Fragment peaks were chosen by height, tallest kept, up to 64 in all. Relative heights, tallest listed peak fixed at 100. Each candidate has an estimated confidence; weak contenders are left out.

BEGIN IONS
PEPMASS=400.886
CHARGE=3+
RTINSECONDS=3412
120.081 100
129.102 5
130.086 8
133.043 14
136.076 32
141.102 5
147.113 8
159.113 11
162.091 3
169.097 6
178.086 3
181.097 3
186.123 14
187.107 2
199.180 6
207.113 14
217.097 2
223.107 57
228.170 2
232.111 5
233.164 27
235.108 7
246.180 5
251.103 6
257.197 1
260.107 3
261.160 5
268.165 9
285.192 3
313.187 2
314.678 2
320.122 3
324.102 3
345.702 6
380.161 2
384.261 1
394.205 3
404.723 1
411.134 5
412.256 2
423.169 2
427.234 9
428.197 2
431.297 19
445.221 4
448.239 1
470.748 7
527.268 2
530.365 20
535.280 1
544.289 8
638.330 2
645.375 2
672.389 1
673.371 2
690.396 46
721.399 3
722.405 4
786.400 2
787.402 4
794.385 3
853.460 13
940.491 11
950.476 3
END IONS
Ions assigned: 120.081 -> imm F | 129.102 -> y1-H2O | 130.086 -> y1-NH3 | 133.043 -> imm C(cam) | 136.076 -> imm Y | 147.113 -> y1 | 207.113 -> int(FS-CO) | 217.097 -> int(FS-H2O) | 223.107 -> int(SY-CO) | 228.170 -> y2-H2O | 232.111 -> int(C[Carbamidomethyl]V-CO) | 233.164 -> a2 | 235.108 -> int(FS) | 246.180 -> y2 | 251.103 -> int(SY) | 257.197 -> int(VK[Carbamidomethyl]-CO) | 260.107 -> int(C[Carbamidomethyl]V) | 261.160 -> b2 | 285.192 -> int(VK[Carbamidomethyl]) | 324.102 -> int(YC[Carbamidomethyl]) | 345.702 -> y5 2+ | 384.261 -> int(VK[Carbamidomethyl]V) | 411.134 -> int(SYC[Carbamidomethyl]) | 423.169 -> int(YC[Carbamidomethyl]V) | 427.234 -> y6 2+ | 431.297 -> y3 | 445.221 -> int(C[Carbamidomethyl]VK[Carbamidomethyl]) | 470.748 -> y7 2+ | 530.365 -> y4 | 535.280 -> y8-H2O 2+ | 544.289 -> y8 2+ | 673.371 -> y5-NH3 | 690.396 -> y5 | 853.460 -> y6 | 940.491 -> y7
Best match: LFSYC[Carbamidomethyl]VK[Carbamidomethyl]VK (90%)
PTMs: carbamidomethylation on C5 and carbamidomethylation on K7 | Monoisotopic mass: 1199.6373 Da | Backbone bonds with an ion: 8 of 8 | Precursor neutral mass: 1199.636 Da

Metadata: Digested with trypsin. Fragment spectra were generated by HCD and measured on Orbitrap Exploris 480.